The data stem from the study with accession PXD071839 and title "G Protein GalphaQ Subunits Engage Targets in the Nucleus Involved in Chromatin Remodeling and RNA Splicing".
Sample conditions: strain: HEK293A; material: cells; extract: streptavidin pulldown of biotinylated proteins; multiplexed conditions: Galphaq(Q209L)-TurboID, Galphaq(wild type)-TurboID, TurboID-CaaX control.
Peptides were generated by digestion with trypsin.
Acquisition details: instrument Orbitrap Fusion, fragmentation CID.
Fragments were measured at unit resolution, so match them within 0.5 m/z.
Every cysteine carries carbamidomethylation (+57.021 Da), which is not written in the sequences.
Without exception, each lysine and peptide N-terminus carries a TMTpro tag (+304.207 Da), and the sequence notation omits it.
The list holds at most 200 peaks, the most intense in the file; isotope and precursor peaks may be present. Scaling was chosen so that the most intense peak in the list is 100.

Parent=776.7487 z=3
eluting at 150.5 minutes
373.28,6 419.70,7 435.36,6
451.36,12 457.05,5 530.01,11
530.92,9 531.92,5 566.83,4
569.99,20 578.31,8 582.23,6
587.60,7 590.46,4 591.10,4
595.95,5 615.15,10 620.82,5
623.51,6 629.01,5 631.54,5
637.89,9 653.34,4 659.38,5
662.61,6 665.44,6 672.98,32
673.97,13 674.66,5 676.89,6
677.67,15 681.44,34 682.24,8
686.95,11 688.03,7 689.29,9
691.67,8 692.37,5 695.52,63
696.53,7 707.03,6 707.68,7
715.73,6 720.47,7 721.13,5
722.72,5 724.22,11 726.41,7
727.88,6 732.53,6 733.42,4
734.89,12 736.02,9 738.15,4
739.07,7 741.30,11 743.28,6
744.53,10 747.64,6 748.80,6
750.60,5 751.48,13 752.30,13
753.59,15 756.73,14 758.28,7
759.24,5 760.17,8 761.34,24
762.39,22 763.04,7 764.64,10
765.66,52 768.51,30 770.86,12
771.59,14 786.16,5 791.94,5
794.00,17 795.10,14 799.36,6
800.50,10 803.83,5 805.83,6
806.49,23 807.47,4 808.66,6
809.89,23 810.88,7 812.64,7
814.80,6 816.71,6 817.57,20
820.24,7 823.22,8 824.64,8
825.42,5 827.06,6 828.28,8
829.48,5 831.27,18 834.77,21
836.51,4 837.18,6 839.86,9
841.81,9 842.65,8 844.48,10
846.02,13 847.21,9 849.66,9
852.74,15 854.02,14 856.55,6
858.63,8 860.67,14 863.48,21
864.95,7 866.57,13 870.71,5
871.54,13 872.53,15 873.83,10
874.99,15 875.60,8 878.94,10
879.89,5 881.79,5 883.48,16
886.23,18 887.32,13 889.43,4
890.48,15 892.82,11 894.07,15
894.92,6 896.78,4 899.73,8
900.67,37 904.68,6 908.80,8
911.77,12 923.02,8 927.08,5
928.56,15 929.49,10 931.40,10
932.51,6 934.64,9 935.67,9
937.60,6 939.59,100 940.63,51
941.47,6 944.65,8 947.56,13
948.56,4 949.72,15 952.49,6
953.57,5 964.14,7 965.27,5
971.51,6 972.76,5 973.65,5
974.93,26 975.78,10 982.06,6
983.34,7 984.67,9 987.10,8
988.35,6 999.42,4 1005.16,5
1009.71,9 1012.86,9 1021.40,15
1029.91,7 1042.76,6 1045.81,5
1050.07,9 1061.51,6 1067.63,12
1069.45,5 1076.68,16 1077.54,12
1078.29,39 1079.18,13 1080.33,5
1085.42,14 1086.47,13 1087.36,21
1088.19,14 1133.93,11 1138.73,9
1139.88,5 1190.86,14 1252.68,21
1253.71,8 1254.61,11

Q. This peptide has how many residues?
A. 16 residues long.

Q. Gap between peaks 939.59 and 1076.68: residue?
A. The gap equals 137.09 and corresponds to histidine (H), which has a residue mass of 137.06.

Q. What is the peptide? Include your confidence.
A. SWVEFNANHPFLFFIR
Probability correct: 0.99

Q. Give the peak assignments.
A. 939.59 y7+ | 695.52 y5+ | 940.63 y7+ M+1 | 806.49 b4+ | 1252.68 b8+ | 817.57 b11++ or y13-H2O++ | 1076.68 y8+ | 947.56 b13++ | 1067.63 b6+ | 1077.54 y8+ M+1 | 1138.73 b7+ | 1253.71 b8+ M+1 | 696.53 y5+ M+1 | 435.36 y3+ | 1139.88 b7+ M+1 | 807.47 b4+ M+1

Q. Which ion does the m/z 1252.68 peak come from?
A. m/z 1252.68, ion b8+, the first 8 residues (SWVEFNAN), charge 1+.